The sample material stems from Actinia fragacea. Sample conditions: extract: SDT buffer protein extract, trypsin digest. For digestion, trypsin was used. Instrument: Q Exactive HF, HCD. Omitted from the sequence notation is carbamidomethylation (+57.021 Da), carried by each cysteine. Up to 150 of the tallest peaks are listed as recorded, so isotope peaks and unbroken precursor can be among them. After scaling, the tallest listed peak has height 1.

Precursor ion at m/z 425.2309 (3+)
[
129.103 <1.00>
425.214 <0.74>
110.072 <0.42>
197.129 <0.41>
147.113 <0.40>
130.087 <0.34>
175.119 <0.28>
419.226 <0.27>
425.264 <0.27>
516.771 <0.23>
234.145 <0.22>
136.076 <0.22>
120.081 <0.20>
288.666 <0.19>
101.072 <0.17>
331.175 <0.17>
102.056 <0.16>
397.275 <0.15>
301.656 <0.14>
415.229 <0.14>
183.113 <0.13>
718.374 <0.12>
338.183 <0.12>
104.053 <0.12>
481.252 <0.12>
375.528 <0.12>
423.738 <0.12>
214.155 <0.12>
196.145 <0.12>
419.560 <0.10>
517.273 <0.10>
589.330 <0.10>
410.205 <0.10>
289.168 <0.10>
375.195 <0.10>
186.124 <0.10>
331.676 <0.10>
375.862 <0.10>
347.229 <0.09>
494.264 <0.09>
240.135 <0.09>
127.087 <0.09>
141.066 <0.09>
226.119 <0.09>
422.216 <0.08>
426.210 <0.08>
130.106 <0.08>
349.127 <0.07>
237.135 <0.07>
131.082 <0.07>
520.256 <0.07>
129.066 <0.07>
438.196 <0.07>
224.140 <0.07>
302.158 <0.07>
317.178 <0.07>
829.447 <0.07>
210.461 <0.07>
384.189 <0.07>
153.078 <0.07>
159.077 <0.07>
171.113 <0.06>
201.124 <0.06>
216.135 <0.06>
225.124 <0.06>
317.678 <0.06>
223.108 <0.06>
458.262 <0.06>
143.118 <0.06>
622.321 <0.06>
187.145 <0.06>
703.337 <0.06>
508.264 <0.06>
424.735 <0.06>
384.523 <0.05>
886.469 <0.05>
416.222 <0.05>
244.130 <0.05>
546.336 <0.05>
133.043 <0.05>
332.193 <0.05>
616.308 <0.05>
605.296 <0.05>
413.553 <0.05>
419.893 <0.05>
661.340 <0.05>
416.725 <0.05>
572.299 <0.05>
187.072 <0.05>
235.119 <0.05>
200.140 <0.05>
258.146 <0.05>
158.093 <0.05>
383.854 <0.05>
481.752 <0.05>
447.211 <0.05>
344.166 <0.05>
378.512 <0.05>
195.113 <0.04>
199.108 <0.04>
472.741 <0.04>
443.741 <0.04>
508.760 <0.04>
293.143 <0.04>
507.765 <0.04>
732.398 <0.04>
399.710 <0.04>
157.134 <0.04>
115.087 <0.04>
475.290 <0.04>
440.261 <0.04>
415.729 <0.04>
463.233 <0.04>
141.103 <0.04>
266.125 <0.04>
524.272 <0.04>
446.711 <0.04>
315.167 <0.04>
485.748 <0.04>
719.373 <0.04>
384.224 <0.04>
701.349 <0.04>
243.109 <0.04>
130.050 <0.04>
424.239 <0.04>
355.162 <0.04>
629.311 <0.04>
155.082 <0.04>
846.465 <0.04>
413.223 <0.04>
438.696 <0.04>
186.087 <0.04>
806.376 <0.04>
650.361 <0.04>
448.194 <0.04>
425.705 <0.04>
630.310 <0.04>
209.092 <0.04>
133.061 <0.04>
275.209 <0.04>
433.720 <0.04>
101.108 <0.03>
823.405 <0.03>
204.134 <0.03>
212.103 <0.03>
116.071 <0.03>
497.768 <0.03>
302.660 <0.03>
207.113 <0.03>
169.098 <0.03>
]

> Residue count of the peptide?
Residues: 11.

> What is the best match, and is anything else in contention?
QLADKENQLSK
P(correct): 99%

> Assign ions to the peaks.
147.11  y1
234.15  y2
347.23  y3
475.29  y4
589.33  y5
718.37  y6
846.47  y7
481.25  y8^2+
516.77  y9^2+
129.10  y1-18
130.09  y1-17
216.14  y2-18
458.26  y4-17
572.30  y5-17
701.35  y6-17
829.45  y7-17
415.23  y7-17^2+
472.74  y8-17^2+
507.77  y9-18^2+
224.14  b2-18
225.12  b2-17
410.21  b4-18
101.07  a1
214.16  a2
419.23  p-18^3+
315.17  internal ADK
101.11  Imm-K
102.06  Imm-E
130.11  y1-18 13C
415.73  y7-17^2+ 13C
419.56  p-18^3+ 13C
419.89  p-18^3+ 13C2
481.75  y8^2+ 13C
517.27  y9^2+ 13C
719.37  y6 13C

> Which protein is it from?
Lamin-A-like isoform X2 (LOC116306100, A0A6P8IXY5, Actinia tenebrosa), residues 145 to 155.

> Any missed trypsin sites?
1 skipped, after K5.

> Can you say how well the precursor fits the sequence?
Since the calculated m/z is 425.2297, the error works out to +2.7 ppm.

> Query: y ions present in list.
y1, y2, y3, y4, y5, y6, y7, y8 and y9.